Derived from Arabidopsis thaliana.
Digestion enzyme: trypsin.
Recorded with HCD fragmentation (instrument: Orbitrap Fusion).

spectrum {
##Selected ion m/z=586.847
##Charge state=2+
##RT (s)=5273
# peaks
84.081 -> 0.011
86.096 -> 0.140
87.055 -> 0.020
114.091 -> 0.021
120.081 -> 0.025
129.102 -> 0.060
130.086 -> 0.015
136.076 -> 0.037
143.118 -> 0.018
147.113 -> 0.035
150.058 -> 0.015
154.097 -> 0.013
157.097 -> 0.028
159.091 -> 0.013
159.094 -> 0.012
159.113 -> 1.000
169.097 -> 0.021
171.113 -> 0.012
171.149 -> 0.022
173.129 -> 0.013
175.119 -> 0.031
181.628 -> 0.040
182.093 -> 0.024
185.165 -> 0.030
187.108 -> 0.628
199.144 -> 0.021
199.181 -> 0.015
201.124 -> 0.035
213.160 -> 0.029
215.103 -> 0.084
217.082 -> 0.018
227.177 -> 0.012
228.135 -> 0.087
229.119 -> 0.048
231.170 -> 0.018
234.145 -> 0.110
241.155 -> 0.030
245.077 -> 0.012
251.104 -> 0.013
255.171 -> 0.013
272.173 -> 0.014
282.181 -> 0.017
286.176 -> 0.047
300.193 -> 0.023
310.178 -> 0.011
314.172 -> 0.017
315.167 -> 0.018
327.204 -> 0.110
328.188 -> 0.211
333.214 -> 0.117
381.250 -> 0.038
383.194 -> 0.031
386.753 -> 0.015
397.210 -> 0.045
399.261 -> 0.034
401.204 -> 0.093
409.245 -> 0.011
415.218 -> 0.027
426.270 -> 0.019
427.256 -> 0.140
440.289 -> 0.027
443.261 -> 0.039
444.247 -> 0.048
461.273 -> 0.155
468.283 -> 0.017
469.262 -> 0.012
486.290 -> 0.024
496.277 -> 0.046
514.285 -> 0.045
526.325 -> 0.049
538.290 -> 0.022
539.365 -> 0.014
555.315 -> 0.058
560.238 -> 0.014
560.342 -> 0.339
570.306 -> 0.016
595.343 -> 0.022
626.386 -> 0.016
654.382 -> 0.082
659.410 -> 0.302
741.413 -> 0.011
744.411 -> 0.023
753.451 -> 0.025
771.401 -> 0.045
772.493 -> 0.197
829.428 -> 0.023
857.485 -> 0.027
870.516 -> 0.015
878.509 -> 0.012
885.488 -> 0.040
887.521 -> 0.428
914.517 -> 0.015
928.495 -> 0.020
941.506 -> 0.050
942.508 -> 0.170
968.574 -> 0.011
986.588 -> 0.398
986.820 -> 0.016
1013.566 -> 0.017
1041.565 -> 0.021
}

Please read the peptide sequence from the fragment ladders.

Precursor record: m/z 586.847 | charge 2+ | neutral mass 1171.679 Da.

The y ions, taken from the C-terminus, build up from water plus a proton (19.018):
y1 147.113: +128.095 = K
y2 234.145: +87.032 = S
y3 333.214: +99.069 = V
y4 461.273: +128.059 = Q
y5 560.342: +99.069 = V
y6 659.410: +99.068 = V
y7 772.493: +113.083 = L/I
y8 887.521: +115.028 = D
y9 986.588: +99.067 = V
From the final y ion to the full peptide (MH+): 186.10 = maybe W, or S + V; order not shown

Stepping through the b ions from the N-terminus, beginning from a proton (1.007):
b2 187.108: +186.101 = maybe S + V; order not shown
b3 286.176: +99.068 = V
b4 401.204: +115.028 = D
b5 514.285: +113.081 = L/I

These singly charged ions give only part of the sequence: [186.101 Da]VDLVVQVSK. Any L could be I.

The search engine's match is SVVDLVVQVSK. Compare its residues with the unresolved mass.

186.101 = SV (calculated 186.100)
The whole peptide comes to 1171.681 Da, against 1171.679 measured.

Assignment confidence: high, 99%
Fragment annotation:
imm(K-17)	84.081
imm(L/I)	86.096
y1-18	129.102
y1-17	130.086
y1	147.113
a2	159.113
b2-18	169.097
internal-VV-28	171.149
internal-LV-28	185.165
b2	187.108
internal-VV	199.144
internal-DL-28	201.124
internal-LV	213.160
internal-VD	215.103
internal-VQ	228.135
internal-DL	229.119
y2	234.145
b3	286.176
internal-VVD	314.172
internal-QVS	315.167
internal-VVQ	327.204
internal-VDL	328.188
y3	333.214
b4-18	383.194
y7^2	386.753
b4	401.204
internal-VVQV	426.270
internal-VVDL	427.256
internal-LVVQ	440.289
y4-18	443.261
y4-17	444.247
y4	461.273
a5	486.290
b5-18	496.277
b5	514.285
y5	560.342
b6-18	595.343
y6	659.410
y7	772.493
y8	887.521
y9-18	968.574
y9	986.588